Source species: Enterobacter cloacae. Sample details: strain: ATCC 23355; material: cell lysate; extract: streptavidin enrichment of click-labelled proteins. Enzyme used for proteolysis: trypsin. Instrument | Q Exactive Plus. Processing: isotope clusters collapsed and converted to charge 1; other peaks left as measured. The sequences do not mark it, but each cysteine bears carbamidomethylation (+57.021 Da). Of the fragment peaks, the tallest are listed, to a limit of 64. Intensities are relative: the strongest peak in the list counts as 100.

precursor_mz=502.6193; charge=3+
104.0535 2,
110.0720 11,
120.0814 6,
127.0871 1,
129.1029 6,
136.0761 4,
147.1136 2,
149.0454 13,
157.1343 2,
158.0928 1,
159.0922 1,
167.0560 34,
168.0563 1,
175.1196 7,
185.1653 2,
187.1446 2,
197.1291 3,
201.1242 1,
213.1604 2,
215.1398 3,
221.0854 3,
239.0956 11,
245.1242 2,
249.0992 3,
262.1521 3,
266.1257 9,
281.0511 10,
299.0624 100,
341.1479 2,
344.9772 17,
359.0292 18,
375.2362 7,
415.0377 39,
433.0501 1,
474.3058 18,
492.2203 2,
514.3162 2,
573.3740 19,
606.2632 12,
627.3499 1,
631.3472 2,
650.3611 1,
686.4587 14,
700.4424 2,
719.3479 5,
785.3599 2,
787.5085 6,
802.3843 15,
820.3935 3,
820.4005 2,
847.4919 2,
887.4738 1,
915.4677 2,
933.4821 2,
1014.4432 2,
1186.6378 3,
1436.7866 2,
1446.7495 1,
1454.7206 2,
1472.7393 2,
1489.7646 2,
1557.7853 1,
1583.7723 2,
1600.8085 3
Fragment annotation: {"175.1196": "y1 +R", "262.1521": "y2 +S", "375.2362": "y3 +L", "474.3058": "y4 +V", "573.3740": "y5 +V", "686.4587": "y6 +L", "787.5085": "y7 +T", "266.1257": "b2 +HQ", "492.2203": "b4 +PE", "606.2632": "b5 +N", "719.3479": "b6 +L", "820.3935": "b7 +T", "933.4821": "b8 +L", "158.0928": "y1-NH3", "245.1242": "y2-NH3", "249.0992": "b2-NH3", "802.3843": "b7-H2O", "915.4677": "b8-H2O", "341.1479": "int. PEN", "110.0720": "imm H"}
Candidate sequences:
#1 HQPENLTLVVLSR, 99%
Molecular formula: C66H112N20O20
Mass error: -0.1 ppm
Backbone bonds with an ion: 10 of 12
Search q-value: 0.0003
Stretches of unproven order: H1-Q2, P3-E4